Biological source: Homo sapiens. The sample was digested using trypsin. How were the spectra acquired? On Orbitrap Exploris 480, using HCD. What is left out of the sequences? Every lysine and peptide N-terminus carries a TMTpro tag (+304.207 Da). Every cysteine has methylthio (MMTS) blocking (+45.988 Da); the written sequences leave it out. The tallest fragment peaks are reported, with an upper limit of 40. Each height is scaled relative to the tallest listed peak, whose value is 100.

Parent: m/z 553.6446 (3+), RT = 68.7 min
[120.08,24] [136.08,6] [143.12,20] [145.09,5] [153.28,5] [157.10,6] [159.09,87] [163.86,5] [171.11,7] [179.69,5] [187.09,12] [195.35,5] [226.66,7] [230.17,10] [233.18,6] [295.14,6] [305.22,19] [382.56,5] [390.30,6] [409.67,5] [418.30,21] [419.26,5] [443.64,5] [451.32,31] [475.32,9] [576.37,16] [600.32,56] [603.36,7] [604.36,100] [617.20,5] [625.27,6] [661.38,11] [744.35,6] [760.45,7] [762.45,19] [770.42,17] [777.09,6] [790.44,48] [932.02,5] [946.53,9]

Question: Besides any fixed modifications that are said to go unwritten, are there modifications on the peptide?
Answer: No, nothing to report.

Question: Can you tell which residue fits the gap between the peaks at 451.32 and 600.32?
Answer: It works out to 149.00, which fits cysteine (C) with methylthio (MMTS) blocking (residue mass 149.00).

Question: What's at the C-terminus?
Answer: K, that is, lysine.

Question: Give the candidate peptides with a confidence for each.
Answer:
- LGEWVGLCK - near certain

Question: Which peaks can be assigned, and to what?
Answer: 143.12 int(GL-CO) | 157.10 int(VG) | 159.09 imm(W) | 171.11 int(GL) | 305.22 cleaved tag | 390.30 a1 | 418.30 b1 | 451.32 y1 | 475.32 b2 | 576.37 a3 | 600.32 y2 | 604.36 b3 | 762.45 a4 | 770.42 y4 | 790.44 b4 | 946.53 b6

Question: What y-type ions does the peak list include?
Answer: y1, y2 and y4.